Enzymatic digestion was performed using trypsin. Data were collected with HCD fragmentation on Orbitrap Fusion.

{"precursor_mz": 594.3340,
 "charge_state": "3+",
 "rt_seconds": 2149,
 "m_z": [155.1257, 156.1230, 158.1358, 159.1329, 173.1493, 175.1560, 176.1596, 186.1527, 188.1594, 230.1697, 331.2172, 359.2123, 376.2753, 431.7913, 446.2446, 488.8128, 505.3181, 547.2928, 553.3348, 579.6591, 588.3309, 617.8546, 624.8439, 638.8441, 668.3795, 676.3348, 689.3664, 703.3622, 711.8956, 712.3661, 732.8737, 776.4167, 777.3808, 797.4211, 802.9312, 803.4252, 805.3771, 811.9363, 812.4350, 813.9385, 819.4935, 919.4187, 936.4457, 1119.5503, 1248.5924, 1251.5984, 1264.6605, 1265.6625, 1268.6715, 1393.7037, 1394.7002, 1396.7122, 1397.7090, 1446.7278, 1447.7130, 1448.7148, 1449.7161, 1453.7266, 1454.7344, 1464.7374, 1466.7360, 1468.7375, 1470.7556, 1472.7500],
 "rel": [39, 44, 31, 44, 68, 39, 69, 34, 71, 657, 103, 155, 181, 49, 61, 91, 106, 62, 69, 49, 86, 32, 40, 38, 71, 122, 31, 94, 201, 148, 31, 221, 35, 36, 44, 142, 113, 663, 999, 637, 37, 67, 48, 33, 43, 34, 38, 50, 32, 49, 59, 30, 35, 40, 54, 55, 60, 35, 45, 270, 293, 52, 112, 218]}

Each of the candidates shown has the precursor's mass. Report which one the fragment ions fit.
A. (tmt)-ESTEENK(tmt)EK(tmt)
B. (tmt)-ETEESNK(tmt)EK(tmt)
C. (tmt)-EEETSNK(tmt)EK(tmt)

Choose A, (tmt)-ESTEENK(tmt)EK(tmt). Matched b and y ions per candidate: 16 for A, 10 for B and 10 for C.

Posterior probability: 99%
Labelled peaks: 230.1697 [intact tag], 331.2172 [a1], 359.2123 [b1], 376.2753 [y1], 431.7913 [y3++], 446.2446 [b2], 488.8128 [y4++], 505.3181 [y2], 547.2928 [b3], 553.3348 [y5++], 588.3309 [prec-H2O+++], 617.8546 [y6++], 638.8441 [b7++], 668.3795 [y7++], 676.3348 [b4], 703.3622 [b8++], 711.8956 [y8++], 777.3808 [a5], 805.3771 [b5], 919.4187 [b6]